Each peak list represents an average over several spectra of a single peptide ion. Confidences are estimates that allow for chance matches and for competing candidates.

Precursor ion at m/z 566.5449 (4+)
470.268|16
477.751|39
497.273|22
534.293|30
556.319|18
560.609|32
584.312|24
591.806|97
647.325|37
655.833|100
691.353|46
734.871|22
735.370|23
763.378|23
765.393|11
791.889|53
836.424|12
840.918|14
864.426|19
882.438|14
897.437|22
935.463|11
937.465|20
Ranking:
  IGLWGGPGGSAQDITAERPPQR 99%
Chemical formula: C98H155N31O31 | Calculated mass: 2262.1505 Da | Order not shown by the fragments: I1-W4, T15-R18, P19-R22
Matched peaks: y4 at 497.273, y8²⁺ at 477.751, y9²⁺ at 534.293, y10²⁺ at 591.806, y11²⁺ at 655.833, y12²⁺ at 691.353, y13²⁺ at 734.871, y14²⁺ at 763.378, y15²⁺ at 791.889, y16³⁺ at 560.609, y18²⁺ at 897.437, b4 at 470.268, b6 at 584.312, b10 at 882.438, y6-NH3 at 765.393, y7-NH3 at 836.424, y8-NH3 at 937.465, y11-NH3²⁺ at 647.325, b10-H2O at 864.426, b11-H2O at 935.463, a6 at 556.319, y13²⁺ isotope at 735.370

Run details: The sample was prepared from Zea mays. Fragmentation type: CID.